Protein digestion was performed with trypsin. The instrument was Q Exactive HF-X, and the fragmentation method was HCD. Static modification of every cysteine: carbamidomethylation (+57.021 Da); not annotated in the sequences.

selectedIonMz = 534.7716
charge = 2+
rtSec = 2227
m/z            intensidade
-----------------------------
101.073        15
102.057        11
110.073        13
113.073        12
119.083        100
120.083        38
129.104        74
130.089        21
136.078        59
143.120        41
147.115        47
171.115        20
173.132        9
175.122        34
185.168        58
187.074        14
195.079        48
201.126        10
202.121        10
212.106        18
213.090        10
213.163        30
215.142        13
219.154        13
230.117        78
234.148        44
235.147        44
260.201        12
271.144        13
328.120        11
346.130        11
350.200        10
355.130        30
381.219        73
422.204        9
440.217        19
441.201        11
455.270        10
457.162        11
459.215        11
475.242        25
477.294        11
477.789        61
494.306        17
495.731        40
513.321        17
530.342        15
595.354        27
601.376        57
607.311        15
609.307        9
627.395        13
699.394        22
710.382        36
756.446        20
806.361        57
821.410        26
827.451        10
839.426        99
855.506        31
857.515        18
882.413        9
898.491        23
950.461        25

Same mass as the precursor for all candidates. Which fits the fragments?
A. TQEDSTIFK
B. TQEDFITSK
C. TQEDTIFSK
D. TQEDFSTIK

TQEDTIFSK, listed as C.

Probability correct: 0.99
What each peak is: 101.073 -> Imm-Q; 102.057 -> Imm-E; 120.083 -> Imm-F; 129.104 -> y1-H2O; 130.089 -> y1-NH3; 147.115 -> y1; 202.121 -> a2; 212.106 -> b2-H2O; 213.090 -> b2-NH3; 230.117 -> b2; 234.148 -> y2; 328.120 -> int EDT-H2O; 346.130 -> int EDT; 381.219 -> y3; 457.162 -> b4-NH3; 459.215 -> int EDTI; 475.242 -> y8-H2O 2+; 494.306 -> y4; 595.354 -> y5; 710.382 -> y6; 821.410 -> y7-H2O; 839.426 -> y7; 950.461 -> y8-NH3
Looks chimeric with: AVAGAPFGPGPK/2 at m/z 534.80, with 171.115 -> b2; 455.270 -> y5; 699.394 -> y7; 827.451 -> y9; 898.491 -> y10